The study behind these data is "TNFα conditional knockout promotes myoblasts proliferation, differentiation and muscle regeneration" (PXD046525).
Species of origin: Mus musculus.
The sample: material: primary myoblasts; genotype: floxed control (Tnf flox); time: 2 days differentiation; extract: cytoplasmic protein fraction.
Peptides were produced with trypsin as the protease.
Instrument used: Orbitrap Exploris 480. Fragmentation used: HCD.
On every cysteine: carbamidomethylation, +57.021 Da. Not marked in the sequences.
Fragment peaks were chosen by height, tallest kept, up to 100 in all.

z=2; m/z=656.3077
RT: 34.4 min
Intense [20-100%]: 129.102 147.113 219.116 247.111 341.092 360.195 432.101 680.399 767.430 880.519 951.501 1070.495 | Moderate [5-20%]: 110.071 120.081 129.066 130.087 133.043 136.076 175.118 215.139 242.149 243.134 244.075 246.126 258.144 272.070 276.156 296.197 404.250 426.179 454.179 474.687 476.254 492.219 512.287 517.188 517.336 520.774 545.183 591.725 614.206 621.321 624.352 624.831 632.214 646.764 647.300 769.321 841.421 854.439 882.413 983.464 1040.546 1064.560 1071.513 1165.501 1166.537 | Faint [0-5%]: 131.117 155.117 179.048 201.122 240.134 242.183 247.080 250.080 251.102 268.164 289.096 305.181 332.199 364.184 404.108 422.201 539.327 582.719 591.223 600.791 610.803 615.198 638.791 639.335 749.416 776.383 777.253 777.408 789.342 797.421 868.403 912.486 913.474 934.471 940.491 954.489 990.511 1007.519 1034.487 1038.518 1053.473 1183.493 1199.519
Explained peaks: 129.102 y1-H2O; 130.087 y1-NH3; 133.043 imm(C(cam)); 136.076 imm(Y); 147.113 y1; 244.075 a2; 258.144 y2-H2O; 272.070 b2; 276.156 y2; 364.184 internal-ISY; 404.108 a3; 404.250 y3; 432.101 b3; 517.188 a4; 517.336 y4; 520.774 y8(2+); 545.183 b4; 600.791 y9(2+); 614.206 b5-H2O; 632.214 b5; 647.300 precursor-H2O(2+); 680.399 y5; 749.416 y6-H2O; 767.430 y6; 880.519 y7; 1040.546 y8; 1165.501 b9
Putative IDs: {"(pyro)-QCCISYLKEK": "secure, 99%"}
Modified residues: cyclisation to pyroglutamate on the N-terminus
Calculated mass: 1310.5999 Da
Mass error: +0.7 ppm
Bonds covered: 9 of 9
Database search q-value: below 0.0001
Organism: Mus musculus
Neutral mass: 1310.601 Da
Residues whose order the peaks leave open: none